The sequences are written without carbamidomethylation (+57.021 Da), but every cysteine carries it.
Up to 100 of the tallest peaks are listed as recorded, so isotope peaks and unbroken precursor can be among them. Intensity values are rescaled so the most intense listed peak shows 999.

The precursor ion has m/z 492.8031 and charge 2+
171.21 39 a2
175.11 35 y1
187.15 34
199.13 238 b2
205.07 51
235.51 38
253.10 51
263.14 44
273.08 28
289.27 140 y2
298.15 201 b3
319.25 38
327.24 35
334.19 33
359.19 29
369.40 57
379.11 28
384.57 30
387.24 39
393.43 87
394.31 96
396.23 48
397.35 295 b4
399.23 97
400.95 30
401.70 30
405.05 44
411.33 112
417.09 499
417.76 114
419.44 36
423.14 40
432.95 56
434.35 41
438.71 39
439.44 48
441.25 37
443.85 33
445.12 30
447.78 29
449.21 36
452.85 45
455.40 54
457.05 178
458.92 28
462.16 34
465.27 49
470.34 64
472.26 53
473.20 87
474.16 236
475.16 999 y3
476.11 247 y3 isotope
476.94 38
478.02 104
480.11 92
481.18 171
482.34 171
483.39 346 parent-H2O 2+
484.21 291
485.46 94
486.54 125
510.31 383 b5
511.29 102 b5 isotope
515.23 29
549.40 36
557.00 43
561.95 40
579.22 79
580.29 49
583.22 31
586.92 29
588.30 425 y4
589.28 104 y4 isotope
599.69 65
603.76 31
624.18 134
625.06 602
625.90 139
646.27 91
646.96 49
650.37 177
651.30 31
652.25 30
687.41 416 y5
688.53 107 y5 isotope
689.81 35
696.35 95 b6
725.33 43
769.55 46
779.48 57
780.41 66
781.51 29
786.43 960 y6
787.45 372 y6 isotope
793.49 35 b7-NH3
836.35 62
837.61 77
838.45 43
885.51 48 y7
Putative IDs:
1. VVVVLWNR: very high, 99%
PTMs: none
Molecular formula: C47H77N13O10
Monoisotopic mass: 983.5916 Da
Error: +0.0 ppm
Intensity explained: 48%
Bond coverage: 7 of 7
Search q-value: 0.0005
Protein match: Alpha-galactosidase (KP509_37G042900, A0A8T2Q8D9)
Taxon: Ceratopteris richardii
Order taken from the database: none

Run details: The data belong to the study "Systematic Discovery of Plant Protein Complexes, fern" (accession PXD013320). The sample was taken from Ceratopteris richardii. Sample conditions: run type: fraction series; material: frond extract; extract: native extract, size exclusion chromatography. Enzyme used for proteolysis: trypsin. MS/MS acquired on Orbitrap Fusion. Fragments were measured at unit resolution, so match them within 0.5 m/z.